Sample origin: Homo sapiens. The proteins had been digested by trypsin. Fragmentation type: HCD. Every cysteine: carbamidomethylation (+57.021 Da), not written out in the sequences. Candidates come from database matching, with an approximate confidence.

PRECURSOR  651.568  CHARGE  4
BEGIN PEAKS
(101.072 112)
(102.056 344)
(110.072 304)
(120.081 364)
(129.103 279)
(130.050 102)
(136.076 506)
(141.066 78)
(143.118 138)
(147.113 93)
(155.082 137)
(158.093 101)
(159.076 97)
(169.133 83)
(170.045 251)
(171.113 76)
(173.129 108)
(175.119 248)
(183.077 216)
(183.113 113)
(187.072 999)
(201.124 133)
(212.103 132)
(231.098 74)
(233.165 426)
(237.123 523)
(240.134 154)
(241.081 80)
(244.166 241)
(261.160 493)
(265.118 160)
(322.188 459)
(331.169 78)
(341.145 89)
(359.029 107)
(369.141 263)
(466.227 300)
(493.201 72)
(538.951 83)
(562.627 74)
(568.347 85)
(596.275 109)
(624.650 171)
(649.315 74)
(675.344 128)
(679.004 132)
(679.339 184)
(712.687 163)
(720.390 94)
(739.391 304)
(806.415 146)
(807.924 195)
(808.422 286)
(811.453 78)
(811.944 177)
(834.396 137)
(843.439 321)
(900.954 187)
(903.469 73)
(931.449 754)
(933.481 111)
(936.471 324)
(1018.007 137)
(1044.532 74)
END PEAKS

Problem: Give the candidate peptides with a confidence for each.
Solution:
  (pyro)-QAGEVTYADAHKERTNEGVIEFR: firm

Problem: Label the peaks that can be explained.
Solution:
m/z 101.072: immonium Q
m/z 102.056: immonium E
m/z 110.072: immonium H
m/z 120.081: immonium F
m/z 136.076: immonium Y
m/z 155.082: a2
m/z 158.093: y1-NH3
m/z 175.119: y1
m/z 183.077: b2
m/z 212.103: a3
m/z 322.188: y2
m/z 341.145: a4
m/z 369.141: b4
m/z 538.951: y13+++
m/z 562.627: y14+++
m/z 624.650: y16+++
m/z 675.344: y11++
m/z 679.004: y17+++
m/z 679.339: y17+++ M+1
m/z 712.687: y18+++
m/z 739.391: y12++
m/z 807.924: y13++
m/z 808.422: y13++ M+1
m/z 843.439: y14++
m/z 900.954: y15++
m/z 936.471: y16++
m/z 1018.007: y17++